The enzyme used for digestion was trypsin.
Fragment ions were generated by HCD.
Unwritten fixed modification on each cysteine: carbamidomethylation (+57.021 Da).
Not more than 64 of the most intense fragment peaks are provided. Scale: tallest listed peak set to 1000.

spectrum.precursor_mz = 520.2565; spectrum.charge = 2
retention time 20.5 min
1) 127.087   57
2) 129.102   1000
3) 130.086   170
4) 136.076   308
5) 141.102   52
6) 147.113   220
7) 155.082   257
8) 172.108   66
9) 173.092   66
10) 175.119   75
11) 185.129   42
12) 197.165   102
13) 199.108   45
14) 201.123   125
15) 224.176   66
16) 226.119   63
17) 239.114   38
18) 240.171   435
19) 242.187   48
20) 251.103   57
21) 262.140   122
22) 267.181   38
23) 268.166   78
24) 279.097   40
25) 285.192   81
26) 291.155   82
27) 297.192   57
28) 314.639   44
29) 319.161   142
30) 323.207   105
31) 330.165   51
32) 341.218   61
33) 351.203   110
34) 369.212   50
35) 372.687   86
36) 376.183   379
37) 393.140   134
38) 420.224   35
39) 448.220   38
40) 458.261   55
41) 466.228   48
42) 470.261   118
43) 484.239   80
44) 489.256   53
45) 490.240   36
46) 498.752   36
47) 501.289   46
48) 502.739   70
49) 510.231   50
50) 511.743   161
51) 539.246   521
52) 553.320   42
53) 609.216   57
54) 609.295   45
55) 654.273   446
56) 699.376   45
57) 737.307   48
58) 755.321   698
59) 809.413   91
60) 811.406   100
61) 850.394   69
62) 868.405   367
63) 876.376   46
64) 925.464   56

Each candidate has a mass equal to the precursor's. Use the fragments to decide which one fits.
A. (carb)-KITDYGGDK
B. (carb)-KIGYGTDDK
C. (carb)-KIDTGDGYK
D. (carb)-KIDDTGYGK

Candidate A.

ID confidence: 0.99
Assignments:
m/z 147.113: y1
m/z 262.140: y2
m/z 319.161: y3
m/z 376.183: y4
m/z 539.246: y5
m/z 654.273: y6
m/z 755.321: y7
m/z 868.405: y8
m/z 172.108: b1
m/z 285.192: b2
m/z 129.102: y1-H2O
m/z 130.086: y1-NH3
m/z 737.307: y7-H2O
m/z 850.394: y8-H2O
m/z 267.181: b2-H2O
m/z 268.166: b2-NH3
m/z 369.212: b3-NH3
m/z 484.239: b4-NH3
m/z 876.376: b8-NH3
m/z 511.743: prec-NH3++
m/z 251.103: int. DY-CO
m/z 279.097: int. DY
m/z 330.165: int. ITD
m/z 393.140: int. DYGG
m/z 136.076: imm(Y)